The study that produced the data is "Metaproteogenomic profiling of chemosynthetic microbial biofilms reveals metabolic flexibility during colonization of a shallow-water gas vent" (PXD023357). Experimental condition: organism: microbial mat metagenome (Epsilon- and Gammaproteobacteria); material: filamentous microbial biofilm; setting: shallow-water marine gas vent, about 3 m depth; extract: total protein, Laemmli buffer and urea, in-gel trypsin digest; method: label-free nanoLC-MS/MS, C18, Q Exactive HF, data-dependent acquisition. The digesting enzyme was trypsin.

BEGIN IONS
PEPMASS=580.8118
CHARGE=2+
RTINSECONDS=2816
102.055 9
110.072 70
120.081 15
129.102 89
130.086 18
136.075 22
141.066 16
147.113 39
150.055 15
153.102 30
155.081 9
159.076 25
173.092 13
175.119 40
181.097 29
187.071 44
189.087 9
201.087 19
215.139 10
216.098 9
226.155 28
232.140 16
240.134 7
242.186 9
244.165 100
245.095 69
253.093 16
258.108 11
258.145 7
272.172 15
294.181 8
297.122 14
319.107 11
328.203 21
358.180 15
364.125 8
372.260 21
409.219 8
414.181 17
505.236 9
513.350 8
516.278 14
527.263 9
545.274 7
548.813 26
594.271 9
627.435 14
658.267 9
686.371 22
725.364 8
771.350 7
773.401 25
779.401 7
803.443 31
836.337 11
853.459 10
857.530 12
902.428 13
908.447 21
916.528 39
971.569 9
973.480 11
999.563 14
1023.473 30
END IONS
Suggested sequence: PM[Oxidation]LGC[Carbamidomethyl]TIKPK
Confidence: 98%
Modifications: oxidation on M2 and carbamidomethylation on C5
Molecular formula: C50H89N13O14S2
Calculated mass: 1159.6093 Da
Precursor error: -0.2 ppm
Explained intensity: 44%
Residues whose order the peaks leave open: P1-M2, G4-I7
Peak identities:
- y1, 147.113
- y2, 244.165
- y3, 372.260
- y7, 803.443
- y8, 916.528
- b2, 245.095
- b3, 358.180
- y1-H2O, 129.102
- y1-NH3, 130.086
- y2-H2O, 226.155
- y9-CH4SO, 999.563
- b2-CH4SO, 181.097
- b3-CH4SO, 294.181
- b6-H2O, 658.267
- b7-CH4SO, 725.364
- b7-H2O, 771.350
- b8-CH4SO, 853.459
- precursor-CH4SO^2, 548.813
- int(GC[Carbamidomethyl]T), 319.107